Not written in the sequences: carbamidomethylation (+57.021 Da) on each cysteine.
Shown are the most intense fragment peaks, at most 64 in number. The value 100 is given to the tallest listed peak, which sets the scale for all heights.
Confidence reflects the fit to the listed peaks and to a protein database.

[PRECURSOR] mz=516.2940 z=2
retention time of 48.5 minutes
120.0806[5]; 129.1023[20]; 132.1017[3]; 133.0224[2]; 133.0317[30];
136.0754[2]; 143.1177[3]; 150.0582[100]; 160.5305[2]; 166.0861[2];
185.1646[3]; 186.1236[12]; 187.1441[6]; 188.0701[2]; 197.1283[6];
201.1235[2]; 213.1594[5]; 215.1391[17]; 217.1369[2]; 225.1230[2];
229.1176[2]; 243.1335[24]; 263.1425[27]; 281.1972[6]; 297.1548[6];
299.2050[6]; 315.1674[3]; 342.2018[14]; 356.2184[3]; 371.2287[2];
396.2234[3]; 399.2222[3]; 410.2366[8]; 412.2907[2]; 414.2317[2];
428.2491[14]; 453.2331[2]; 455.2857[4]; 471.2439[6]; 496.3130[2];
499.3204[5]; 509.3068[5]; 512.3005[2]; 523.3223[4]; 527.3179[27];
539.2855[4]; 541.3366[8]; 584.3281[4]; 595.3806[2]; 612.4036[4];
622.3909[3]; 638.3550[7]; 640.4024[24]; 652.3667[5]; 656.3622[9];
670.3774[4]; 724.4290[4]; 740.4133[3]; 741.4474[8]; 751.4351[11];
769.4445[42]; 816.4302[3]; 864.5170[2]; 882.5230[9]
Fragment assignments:
150.0582	y1
185.1646	internal-VI-CO
186.1236	b2
201.1235	internal-EV-CO
213.1594	internal-VI
215.1391	internal-IE-CO
225.1230	internal-IE-H2O
229.1176	internal-EV
243.1335	internal-IE
263.1425	y2
281.1972	b3-H2O
299.2050	b3
342.2018	internal-IEV
356.2184	internal-IEI
371.2287	internal-KIE
410.2366	b4-H2O
428.2491	b4
455.2857	internal-IEVI
471.2439	internal-EVIE
499.3204	a5
509.3068	b5-H2O
527.3179	b5
612.4036	a6
622.3909	b6-H2O
640.4024	b6
741.4474	a7
751.4351	b7-H2O
769.4445	b7
864.5170	b8-H2O
882.5230	b8
Matches: {"GKIEVIEIM": "99%"}
PTMs: none
Theoretical neutral mass: 1030.5733 Da
Share of listed intensity explained: 71%
Backbone bonds with an ion: 7 of 8
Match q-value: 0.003
Neutral mass: 1030.573 Da

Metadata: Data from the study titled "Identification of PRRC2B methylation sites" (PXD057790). The analysed material came from Homo sapiens. Sample details: strain: HEK 293T; extract: chymotrypsin digest. Protease for the digest: chymotrypsin. Fragmentation: HCD; instrument: Q Exactive.